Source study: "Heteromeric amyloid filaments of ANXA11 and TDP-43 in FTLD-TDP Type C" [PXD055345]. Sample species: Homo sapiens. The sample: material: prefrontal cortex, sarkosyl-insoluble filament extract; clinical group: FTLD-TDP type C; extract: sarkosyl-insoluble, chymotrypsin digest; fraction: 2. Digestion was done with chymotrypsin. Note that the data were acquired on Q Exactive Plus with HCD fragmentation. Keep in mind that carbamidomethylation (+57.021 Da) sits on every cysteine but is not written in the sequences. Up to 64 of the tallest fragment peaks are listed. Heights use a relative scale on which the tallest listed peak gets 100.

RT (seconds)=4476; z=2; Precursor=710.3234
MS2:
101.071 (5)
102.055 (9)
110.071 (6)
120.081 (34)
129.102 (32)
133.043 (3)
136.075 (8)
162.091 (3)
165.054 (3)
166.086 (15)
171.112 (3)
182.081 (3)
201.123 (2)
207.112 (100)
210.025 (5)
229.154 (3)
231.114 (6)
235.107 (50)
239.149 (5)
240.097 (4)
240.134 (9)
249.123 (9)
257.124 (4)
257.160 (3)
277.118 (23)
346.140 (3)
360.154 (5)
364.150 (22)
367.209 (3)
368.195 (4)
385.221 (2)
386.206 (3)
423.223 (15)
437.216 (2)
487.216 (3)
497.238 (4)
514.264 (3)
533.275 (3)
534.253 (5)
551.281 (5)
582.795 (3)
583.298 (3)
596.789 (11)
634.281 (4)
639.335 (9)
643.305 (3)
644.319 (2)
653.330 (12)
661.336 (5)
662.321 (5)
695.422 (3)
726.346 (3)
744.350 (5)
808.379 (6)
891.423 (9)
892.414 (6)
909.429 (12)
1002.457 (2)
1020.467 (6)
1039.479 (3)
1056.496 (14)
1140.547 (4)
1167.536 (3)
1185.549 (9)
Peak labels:
a2 207.112
b2 235.107
imm F 120.081
y2-H2O 277.118
b3 364.150
y1 166.086
y3 423.223
y8 1056.496
y7 909.429
y7-H2O 891.423
y9 1185.549
imm E 102.055
int FT 249.123
int FT-H2O 231.114
y6 808.379
imm Q 101.071
y4-NH3 534.253
y4 551.281
int QQ 257.124
int TEQQ 487.216
y9-H2O 1167.536
y8-NH3 1039.479
y4-H2O 533.275
int EQQK 514.264
int QK 257.160
b3-H2O 346.140
int QQK 385.221
Hits:
  SFEFTEQQKEF, probability 0.99
Formula: C65H90N14O22; Calculated mass: 1418.6354 Da; Share of listed intensity explained: 66%; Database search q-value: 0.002; From protein: Medium-chain specific acyl-CoA dehydrogenase, mitochondrial (ACADM, P11310); Protein positions: 38-48; Taxon: Homo sapiens; Observed mass: 1418.632 Da; Stretches of unproven order: S1-F2, E6-Q7, K9-E10